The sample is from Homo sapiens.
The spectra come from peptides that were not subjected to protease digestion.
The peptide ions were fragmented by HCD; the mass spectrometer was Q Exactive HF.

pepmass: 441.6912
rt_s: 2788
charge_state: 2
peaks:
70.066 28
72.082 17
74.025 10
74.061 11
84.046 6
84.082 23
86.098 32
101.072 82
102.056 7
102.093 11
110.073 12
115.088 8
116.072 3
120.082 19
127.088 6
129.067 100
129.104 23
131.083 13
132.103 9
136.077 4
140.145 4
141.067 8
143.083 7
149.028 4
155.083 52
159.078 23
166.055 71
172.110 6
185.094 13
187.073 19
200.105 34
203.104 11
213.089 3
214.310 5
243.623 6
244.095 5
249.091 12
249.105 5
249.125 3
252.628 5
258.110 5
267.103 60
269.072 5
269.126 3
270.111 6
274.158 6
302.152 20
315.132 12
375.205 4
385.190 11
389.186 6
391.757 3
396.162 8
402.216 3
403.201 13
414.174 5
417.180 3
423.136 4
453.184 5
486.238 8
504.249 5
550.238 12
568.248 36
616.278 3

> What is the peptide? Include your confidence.
1) GAADPGFTM[Oxidation], confident, 99%

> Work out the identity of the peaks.
70.066,P immonium
74.061,T immonium
101.072,a2
102.056,y1-CH4SO
115.088,internal AA-CO
120.082,F immonium
127.088,internal PG-CO
129.067,b2
143.083,internal AA
155.083,internal PG
159.078,internal AD-CO
166.055,y1
172.110,a3
185.094,internal DP-CO
187.073,internal AD
200.105,b3
203.104,y2-CH4SO
213.089,internal DP
249.091,y2-H2O
249.125,internal FT
258.110,internal AAD
267.103,y2
270.111,internal DPG
302.152,internal PGF
315.132,b4
396.162,y3-H2O
403.201,internal PGFT
414.174,y3
417.180,internal DPGF
453.184,y4-H2O
504.249,y5-CH4SO
550.238,y5-H2O
568.248,y5
616.278,b7